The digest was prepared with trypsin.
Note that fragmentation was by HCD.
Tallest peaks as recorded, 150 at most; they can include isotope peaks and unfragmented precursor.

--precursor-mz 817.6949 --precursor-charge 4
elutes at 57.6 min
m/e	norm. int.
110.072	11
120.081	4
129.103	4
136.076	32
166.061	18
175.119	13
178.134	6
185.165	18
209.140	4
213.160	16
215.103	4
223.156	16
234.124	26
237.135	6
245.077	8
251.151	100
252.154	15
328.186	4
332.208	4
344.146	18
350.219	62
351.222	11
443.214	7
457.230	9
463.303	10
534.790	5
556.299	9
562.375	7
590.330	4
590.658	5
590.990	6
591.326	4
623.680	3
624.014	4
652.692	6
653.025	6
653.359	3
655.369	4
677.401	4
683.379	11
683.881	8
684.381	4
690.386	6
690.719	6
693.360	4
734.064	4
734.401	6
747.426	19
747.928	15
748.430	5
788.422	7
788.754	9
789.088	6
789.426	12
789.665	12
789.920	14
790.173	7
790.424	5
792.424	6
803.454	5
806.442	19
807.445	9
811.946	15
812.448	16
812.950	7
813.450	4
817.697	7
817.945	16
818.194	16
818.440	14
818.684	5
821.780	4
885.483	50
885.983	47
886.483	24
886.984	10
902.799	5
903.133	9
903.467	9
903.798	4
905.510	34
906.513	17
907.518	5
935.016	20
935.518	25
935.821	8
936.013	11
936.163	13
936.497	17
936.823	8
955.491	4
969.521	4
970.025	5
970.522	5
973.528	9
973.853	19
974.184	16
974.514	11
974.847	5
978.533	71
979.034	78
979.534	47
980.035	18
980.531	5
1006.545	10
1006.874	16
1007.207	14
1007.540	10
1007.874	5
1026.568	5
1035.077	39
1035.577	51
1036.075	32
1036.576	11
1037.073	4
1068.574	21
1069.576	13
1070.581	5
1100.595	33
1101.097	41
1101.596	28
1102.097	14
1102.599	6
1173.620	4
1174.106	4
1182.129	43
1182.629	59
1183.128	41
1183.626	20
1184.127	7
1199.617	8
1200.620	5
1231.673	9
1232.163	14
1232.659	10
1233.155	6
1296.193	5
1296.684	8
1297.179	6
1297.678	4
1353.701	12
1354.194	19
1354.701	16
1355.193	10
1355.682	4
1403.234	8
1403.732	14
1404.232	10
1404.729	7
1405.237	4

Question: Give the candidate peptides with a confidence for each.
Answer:
  LHVIVDEVYMLSVFEKSVGYRSVLSLER | 99%

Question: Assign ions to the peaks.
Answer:
175.119,y1
590.330,y10^2
683.379,y12^2
747.426,y13^2
811.946,y14^2
885.483,y15^2
590.658,y15^3
935.016,y16^2
623.680,y16^3
978.533,y17^2
652.692,y17^3
1035.077,y18^2
690.386,y18^3
1100.595,y19^2
734.064,y19^3
1182.129,y20^2
788.422,y20^3
1296.193,y22^2
1353.701,y23^2
902.799,y23^3
1403.234,y24^2
935.821,y24^3
1006.545,y26^3
789.426,y27^4
251.151,b2
350.219,b3
463.303,b4
562.375,b5
677.401,b6
806.442,b7
905.510,b8
1068.574,b9
534.790,b9^2
1199.617,b10
969.521,y17-H2O^2
970.025,y17-NH3^2
1026.568,y18-NH3^2
1173.620,y20-NH3^2
332.208,b3-H2O
223.156,a2
817.697,precursor^4
185.165,VI-CO internal
209.140,HV-CO internal
213.160,VI internal
215.103,VD internal
237.135,HV internal
245.077,DE internal
328.186,IVD internal
344.146,VDE internal
443.214,VDEV internal
457.230,IVDE internal
110.072,imm. H
120.081,imm. F
136.076,imm. Y
252.154,b2 isotope
351.222,b3 isotope
590.990,y15^3 isotope
591.326,y15^3 2nd isotope
624.014,y16^3 isotope
653.025,y17^3 isotope
653.359,y17^3 2nd isotope
683.881,y12^2 isotope
684.381,y12^2 2nd isotope
690.719,y18^3 isotope
734.401,y19^3 isotope
747.928,y13^2 isotope
748.430,y13^2 2nd isotope
788.754,y20^3 isotope
789.088,y20^3 2nd isotope
807.445,b7 isotope
812.448,y14^2 isotope
812.950,y14^2 2nd isotope
813.450,y14^2 3rd isotope
817.945,precursor^4 isotope
818.194,precursor^4 2nd isotope
818.440,precursor^4 3rd isotope
885.983,y15^2 isotope
886.483,y15^2 2nd isotope
886.984,y15^2 3rd isotope
903.133,y23^3 isotope
903.467,y23^3 2nd isotope
903.798,y23^3 3rd isotope
906.513,b8 isotope
907.518,b8 2nd isotope
935.518,y16^2 isotope
936.013,y16^2 2nd isotope
936.163,y24^3 isotope
936.497,y24^3 2nd isotope
970.522,y17-NH3^2 isotope
979.034,y17^2 isotope
979.534,y17^2 2nd isotope
980.035,y17^2 3rd isotope
1006.874,y26^3 isotope
1007.207,y26^3 2nd isotope
1007.540,y26^3 3rd isotope
1035.577,y18^2 isotope
1036.075,y18^2 2nd isotope
1036.576,y18^2 3rd isotope
1069.576,b9 isotope
1070.581,b9 2nd isotope
1101.097,y19^2 isotope
1101.596,y19^2 2nd isotope
1102.097,y19^2 3rd isotope
1182.629,y20^2 isotope
1183.128,y20^2 2nd isotope
1183.626,y20^2 3rd isotope
1200.620,b10 isotope
1296.684,y22^2 isotope
1297.179,y22^2 2nd isotope
1297.678,y22^2 3rd isotope
1354.194,y23^2 isotope
1354.701,y23^2 2nd isotope
1355.193,y23^2 3rd isotope
1403.732,y24^2 isotope
1404.232,y24^2 2nd isotope
1404.729,y24^2 3rd isotope